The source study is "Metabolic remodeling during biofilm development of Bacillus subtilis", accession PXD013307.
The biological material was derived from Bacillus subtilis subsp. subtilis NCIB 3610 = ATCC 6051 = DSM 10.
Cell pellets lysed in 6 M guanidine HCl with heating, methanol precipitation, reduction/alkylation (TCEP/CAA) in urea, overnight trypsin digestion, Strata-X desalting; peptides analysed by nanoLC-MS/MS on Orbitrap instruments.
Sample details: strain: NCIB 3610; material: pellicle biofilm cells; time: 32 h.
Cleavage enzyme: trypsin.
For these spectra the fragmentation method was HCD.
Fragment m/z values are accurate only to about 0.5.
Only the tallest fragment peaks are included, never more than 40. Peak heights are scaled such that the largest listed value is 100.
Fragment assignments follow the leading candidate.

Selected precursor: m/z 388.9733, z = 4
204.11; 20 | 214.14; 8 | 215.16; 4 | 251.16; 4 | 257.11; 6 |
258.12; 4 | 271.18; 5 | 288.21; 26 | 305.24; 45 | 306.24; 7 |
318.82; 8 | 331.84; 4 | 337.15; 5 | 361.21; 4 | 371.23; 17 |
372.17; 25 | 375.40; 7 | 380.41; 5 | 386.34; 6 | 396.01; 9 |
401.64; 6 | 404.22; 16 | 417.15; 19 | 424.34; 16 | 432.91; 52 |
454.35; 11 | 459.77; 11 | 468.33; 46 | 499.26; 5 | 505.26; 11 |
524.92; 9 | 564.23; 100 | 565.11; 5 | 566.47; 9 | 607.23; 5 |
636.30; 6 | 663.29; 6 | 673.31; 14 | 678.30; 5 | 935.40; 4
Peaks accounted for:
- y2, 204.11
- y3, 305.24
- y4, 404.22
- y5, 505.26
- b5, 499.26
- b6, 636.30
- b6(2+), 318.82
- b7(2+), 375.40
- b8(2+), 432.91
- b9, 935.40
- b9(2+), 468.33
- b10(2+), 524.92
- b12(3+), 417.15
- y3-NH3, 288.21
- b11-H2O(2+), 566.47
ID: KEGALHLDALTVTGK, 99%
Matched intensity: 49%; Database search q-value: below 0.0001; Source protein: Dihydroxy-acid dehydratase (ilvD, P51785); Taxon: Bacillus subtilis; Order not fixed by the main ion series: K1-L5, G14-K15